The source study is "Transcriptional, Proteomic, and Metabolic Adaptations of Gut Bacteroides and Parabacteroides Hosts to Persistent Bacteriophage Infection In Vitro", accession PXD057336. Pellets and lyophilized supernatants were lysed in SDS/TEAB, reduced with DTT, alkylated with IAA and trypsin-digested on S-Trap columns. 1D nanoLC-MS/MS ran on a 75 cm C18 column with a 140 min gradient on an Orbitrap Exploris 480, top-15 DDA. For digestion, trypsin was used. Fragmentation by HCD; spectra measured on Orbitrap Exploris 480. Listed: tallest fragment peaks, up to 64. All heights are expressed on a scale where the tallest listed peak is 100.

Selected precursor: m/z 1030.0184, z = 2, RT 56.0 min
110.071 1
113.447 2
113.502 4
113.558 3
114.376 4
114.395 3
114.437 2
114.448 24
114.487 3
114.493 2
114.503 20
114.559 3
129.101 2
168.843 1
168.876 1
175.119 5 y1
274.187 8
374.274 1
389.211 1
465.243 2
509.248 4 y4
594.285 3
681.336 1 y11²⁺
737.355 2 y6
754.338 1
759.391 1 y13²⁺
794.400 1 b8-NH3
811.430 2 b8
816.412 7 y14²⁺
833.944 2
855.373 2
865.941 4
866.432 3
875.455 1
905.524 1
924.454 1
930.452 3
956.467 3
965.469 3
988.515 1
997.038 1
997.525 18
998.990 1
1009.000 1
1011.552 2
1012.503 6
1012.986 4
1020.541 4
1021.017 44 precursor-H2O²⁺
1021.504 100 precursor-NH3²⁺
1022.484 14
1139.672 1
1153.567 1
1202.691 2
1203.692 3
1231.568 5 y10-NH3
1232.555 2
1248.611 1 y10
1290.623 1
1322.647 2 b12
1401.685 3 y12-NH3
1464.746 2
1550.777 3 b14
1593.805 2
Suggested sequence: QVAENVGIPREEVENYGR
Probability: 90%
Monoisotopic mass: 2058.0130 Da
Mass error: +4.5 ppm
Bond coverage: 7 of 17
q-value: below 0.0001
Source protein: Formate--tetrahydrofolate ligase (fhs, A0A6N2U0T6)
Location: 18-35
Species: Bacteroides intestinalis
Residues the ladder does not order: Q1-E4, V6-G7, P9-E12, V13-E14, N15-G17